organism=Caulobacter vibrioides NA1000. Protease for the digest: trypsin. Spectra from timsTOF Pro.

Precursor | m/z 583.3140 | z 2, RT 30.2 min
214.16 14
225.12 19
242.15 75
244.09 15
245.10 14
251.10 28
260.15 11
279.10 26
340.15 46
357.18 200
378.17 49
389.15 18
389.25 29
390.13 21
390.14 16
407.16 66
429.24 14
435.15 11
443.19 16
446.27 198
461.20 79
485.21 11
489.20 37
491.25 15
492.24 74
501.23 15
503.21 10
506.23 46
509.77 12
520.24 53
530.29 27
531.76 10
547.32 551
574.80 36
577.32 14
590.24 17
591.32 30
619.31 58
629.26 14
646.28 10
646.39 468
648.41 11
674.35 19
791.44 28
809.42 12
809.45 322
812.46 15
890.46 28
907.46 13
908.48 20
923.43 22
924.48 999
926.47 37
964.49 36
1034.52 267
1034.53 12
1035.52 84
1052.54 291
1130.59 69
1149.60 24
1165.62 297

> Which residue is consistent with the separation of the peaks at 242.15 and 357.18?
With a residue mass of 115.03, aspartate (D) matches the gap of 115.03.

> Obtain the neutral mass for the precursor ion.
Take the m/z, subtract 1.00728, multiply what remains by 2, and you get 1164.613 Da.

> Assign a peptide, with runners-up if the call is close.
1. IQDYVTGLTR (99%)

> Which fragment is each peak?
214.16: a(2)
225.12: b(2)-NH3
242.15: b(2)
251.10: int DY-CO
279.10: int DY
340.15: b(3)-NH3
357.18: b(3)
378.17: int DYV
389.25: y(3)
407.16: int QDY
429.24: y(4)-NH3
446.27: y(4)
492.24: a(4)
503.21: b(4)-NH3
506.23: int QDYV
520.24: b(4)
530.29: y(5)-NH3
547.32: y(5)
574.80: precursor-NH3++
619.31: b(5)
646.39: y(6)
791.44: y(7)-H2O
809.45: y(7)
890.46: b(8)
907.46: y(8)-NH3
924.48: y(8)
1034.52: y(9)-H2O
1035.52: y(9)-NH3
1052.54: y(9)
1165.62: precursor